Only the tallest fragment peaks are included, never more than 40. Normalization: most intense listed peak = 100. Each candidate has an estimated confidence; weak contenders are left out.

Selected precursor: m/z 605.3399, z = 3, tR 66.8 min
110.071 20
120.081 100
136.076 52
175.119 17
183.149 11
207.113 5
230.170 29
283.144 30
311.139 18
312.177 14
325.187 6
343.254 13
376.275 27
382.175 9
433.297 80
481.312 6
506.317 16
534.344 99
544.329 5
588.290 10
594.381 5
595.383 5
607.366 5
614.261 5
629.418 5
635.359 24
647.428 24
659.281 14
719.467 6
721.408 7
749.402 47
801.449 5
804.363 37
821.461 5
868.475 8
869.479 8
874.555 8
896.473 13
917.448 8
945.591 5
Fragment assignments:
376.28 → y1
433.30 → y2
534.34 → y3
647.43 → y4
874.56 → y7
945.59 → y8
311.14 → b2
382.18 → b3
659.28 → b5
629.42 → y4-H2O
283.14 → a2
325.19 → internal NPL
120.08 → immonium F
136.08 → immonium Y
230.17 → tag ion
Best candidate: FYAYNPLAGGLLTGK[TMT6plex] (near certain)
Chemical formula: C84[13C]4H133N18[15N]O22
Share of listed intensity explained: 62%
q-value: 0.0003
Source protein: Aflatoxin B1 aldehyde reductase member 2 (Akr7a2, Q8CG76)
Taxon: Mus musculus
Observed mass: 1812.998 Da
Stretches of unproven order: F1-Y2, Y4-N5, P6-L7, G9-L11

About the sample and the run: The sample under study is from Mus musculus. Conditions of this sample: strain: C57BL/6N; sex: male and female mixed in TMT set. Proteolysis was carried out with trypsin. Instrument and fragmentation method: Orbitrap Exploris 240, HCD.